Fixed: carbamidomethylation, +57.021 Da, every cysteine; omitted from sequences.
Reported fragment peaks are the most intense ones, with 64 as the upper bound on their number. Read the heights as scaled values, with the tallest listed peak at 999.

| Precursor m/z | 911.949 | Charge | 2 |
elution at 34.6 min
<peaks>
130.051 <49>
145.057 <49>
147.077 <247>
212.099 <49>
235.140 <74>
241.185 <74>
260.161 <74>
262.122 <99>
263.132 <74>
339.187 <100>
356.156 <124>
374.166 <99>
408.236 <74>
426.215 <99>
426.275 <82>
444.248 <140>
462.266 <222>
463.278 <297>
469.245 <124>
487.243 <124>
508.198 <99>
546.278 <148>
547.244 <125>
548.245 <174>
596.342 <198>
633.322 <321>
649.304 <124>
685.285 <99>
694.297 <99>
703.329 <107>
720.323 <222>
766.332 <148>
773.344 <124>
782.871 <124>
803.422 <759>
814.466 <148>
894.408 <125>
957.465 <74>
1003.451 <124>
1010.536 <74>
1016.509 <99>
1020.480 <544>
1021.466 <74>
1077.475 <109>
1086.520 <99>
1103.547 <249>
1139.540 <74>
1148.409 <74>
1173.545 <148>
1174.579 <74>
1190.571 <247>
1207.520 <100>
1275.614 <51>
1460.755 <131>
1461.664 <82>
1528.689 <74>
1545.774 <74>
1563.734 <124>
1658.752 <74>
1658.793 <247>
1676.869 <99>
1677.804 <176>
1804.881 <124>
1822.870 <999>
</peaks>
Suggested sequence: NFTGQTASNVGLSGQTIQ (almost certain)
Theoretical neutral mass: 1821.8857 Da
Matched intensity: 43%
Cleavages seen: 11 of 17
Precursor neutral mass: 1821.883 Da
Order taken from the database: N1-F2, G4-Q5, S8-V10, G14-T16
Peak identities: 130.051 y1-NH3; 147.077 y1; 260.161 y2; 262.122 b2; 374.166 internal TASN; 546.278 y5; 548.245 b5; 633.322 y6; 649.304 b6; 720.323 b7; 803.422 y8; 1003.451 b10-NH3; 1020.480 b10; 1077.475 b11; 1103.547 y11; 1173.545 b12-NH3; 1190.571 b12; 1460.755 y15; 1563.734 b16; 1658.793 b17-H2O

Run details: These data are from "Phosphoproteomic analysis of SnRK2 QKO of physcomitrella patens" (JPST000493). Sample conditions: organism: Physcomitrella patens. Protease: trypsin. The instrument used was TripleTOF 5600.